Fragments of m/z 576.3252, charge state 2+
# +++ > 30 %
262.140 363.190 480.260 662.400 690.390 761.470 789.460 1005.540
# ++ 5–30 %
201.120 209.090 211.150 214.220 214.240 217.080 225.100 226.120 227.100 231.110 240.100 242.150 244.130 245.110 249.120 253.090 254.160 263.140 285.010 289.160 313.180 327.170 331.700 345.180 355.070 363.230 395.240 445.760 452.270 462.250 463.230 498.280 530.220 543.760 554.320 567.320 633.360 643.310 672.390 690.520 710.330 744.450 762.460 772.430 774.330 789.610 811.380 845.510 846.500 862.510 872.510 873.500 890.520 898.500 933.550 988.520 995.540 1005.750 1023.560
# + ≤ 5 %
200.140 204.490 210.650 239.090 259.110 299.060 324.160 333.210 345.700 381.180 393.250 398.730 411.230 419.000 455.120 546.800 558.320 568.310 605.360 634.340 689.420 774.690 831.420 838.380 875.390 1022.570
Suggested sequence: RPPEPLVTDK
Conf.: secure, 99%
PTMs: none; Theoretical neutral mass: 1150.6346 Da; Precursor error: +1.1 ppm; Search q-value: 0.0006; Protein's organism: Rattus norvegicus; Observed mass: 1150.636 Da; Residues the ladder does not order: P3-E4
Marked peaks: 244.130 (y2-H2O); 245.110 (y2-NH3); 254.160 (b2); 262.140 (y2); 289.160 (b5^2+); 333.210 (b3-H2O); 345.180 (y3-H2O); 345.700 (b6^2+); 363.190 (y3); 395.240 (b7^2+); 445.760 (b8^2+); 462.250 (y4); 463.230 (b4-NH3); 480.260 (b4); 498.280 (y9^2+); 558.320 (y5-NH3); 567.320 (precursor-H2O^2+); 633.360 (int. PPEPLV); 662.400 (a6); 672.390 (y6); 690.390 (b6); 761.470 (a7); 772.430 (b7-NH3); 789.460 (b7); 872.510 (b8-H2O); 873.500 (b8-NH3); 890.520 (b8); 898.500 (y8); 988.520 (b9-NH3); 995.540 (y9); 1005.540 (b9)

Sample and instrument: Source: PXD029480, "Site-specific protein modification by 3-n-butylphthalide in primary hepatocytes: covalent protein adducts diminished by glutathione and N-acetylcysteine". The sample originates from Rattus norvegicus. The peptides come from proteins digested with trypsin. Analysis was carried out on Q Exactive HF-X.